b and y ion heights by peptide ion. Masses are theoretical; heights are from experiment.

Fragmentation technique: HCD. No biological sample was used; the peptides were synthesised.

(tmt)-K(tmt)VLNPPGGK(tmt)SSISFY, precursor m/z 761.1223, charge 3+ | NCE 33
[182.0812:40] y1
[294.2177:80] b1(2+)
[329.1496:50] y2
[343.7519:180] b2(2+)
[400.2939:310] b3(2+)
[457.3154:1000] b4(2+)
[505.8418:200] b5(2+)
[582.8789:20] b7(2+)
[587.4281:70] b1
[611.3896:10] b8(2+)
[636.3453:80] y10(2+)
[684.8717:500] y11(2+)
[686.4965:60] b2
[790.0186:10] b9(2+)
[799.5806:70] b3
[833.5346:20] b10(2+)
[877.0506:30] b11(2+)
[913.6235:330] b4
[933.5927:20] b12(2+)
[977.1086:30] b13(2+)
[1117.6091:20] y8
[1174.6306:50] y9
[1271.6833:140] y10
[1368.7361:130] y11
[1482.7791:20] y12

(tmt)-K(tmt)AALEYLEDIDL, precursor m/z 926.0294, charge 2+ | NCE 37
[132.1019:28] y1
[247.1288:111] y2
[567.8498:1000] b6(2+)
[587.4281:139] b1
[624.3918:347] b7(2+)
[658.4652:83] b2
[688.9131:250] b8(2+)
[729.5023:125] b3
[746.4266:875] b9(2+)
[802.9686:14] b10(2+)
[842.5864:97] b4
[860.4821:42] b11(2+)
[971.6290:236] b5
[1134.6923:111] b6
[1247.7764:42] b7
[1376.8190:14] b8
[1491.8459:42] b9

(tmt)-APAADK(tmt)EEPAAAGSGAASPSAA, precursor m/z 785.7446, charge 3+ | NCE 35
[161.0921:70] y2
[248.1241:130] y3
[301.2073:440] b1
[345.1768:820] y4
[398.2601:20] b2
[432.2089:140] y5
[469.2972:50] b3
[506.8132:100] b6(2+)
[540.3343:40] b4
[571.3345:200] b7(2+)
[635.8558:1000] b8(2+)
[655.3613:220] b5
[684.3822:80] b9(2+)
[719.9008:510] b10(2+)
[755.4193:750] b11(2+)
[790.9379:510] b12(2+)
[819.4486:260] b13(2+)
[862.9646:200] b14(2+)
[891.4753:580] b15(2+)
[926.9939:730] b16(2+)
[962.5125:430] b17(2+)
[1006.0284:240] b18(2+)
[1012.6191:10] b6
[1141.6617:30] b7
[1270.7043:70] b8
[1438.7942:10] b10
[1509.8313:10] b11

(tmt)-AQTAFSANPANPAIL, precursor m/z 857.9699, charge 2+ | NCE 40
[245.1860:200] y2
[301.2073:260] b1
[413.2758:120] y4
[429.2659:440] b2
[530.3136:480] b3
[601.3507:980] b4
[748.4191:670] b5
[835.4511:540] b6
[906.4882:460] b7
[1020.5312:1000] b8
[1117.5840:40] b9
[1188.6211:50] b10
[1302.6639:50] b11

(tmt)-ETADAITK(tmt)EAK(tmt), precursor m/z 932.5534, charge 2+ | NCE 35
[359.2128:500] b1
[376.2757:430] y1
[447.3128:390] y2
[460.2605:270] b2
[517.8342:100] y5(2+)
[531.2976:110] b3
[576.3555:290] y3
[609.8947:760] y7(2+)
[646.3245:1000] b4
[709.4006:130] b9(2+)
[717.3616:430] b5
[753.4506:240] y10(2+)
[830.4457:220] b6
[931.4934:100] b7
[1034.6610:350] y5
[1147.7451:110] y6
[1218.7822:370] y7
[1333.8091:110] y8
[1505.8939:100] y10

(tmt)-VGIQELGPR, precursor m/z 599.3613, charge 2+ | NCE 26
[175.1190:70] y1
[272.1717:50] y2
[329.1932:90] y3
[329.2386:460] b1
[386.2601:100] b2
[442.2773:1000] y4
[499.3441:160] b3
[571.3198:70] y5
[627.4027:160] b4
[699.3784:120] y6
[756.4453:990] b5
[812.4625:60] y7
[869.4839:930] y8
[926.5508:380] b7
[1023.6036:70] b8

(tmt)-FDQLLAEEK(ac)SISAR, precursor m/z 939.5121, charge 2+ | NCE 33
[175.1190:290] y1
[246.1561:70] y2
[333.1881:120] y3
[377.2386:250] b1
[446.2722:50] y4
[492.2656:1000] b2
[533.3042:70] y5
[620.3242:310] b3
[703.4097:180] y6
[733.4082:290] b4
[832.4523:160] y7
[846.4922:260] b5
[917.5294:140] b6
[961.4949:80] y8
[1032.5320:180] y9
[1046.5720:100] b7
[1145.6161:120] y10
[1175.6146:60] b8
[1258.7002:50] y11
[1345.7201:20] b9
[1386.7587:100] y12
[1501.7856:30] y13

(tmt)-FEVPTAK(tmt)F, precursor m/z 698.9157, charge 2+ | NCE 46
[377.2386:320] b1
[506.2812:1000] b2
[523.3442:110] y2
[594.3813:100] y3
[605.3496:180] b3
[695.4290:60] y4
[702.4024:20] b4
[792.4817:220] y5
[803.4501:30] b5
[874.4872:10] b6
[891.5501:30] y6
[1020.5927:10] y7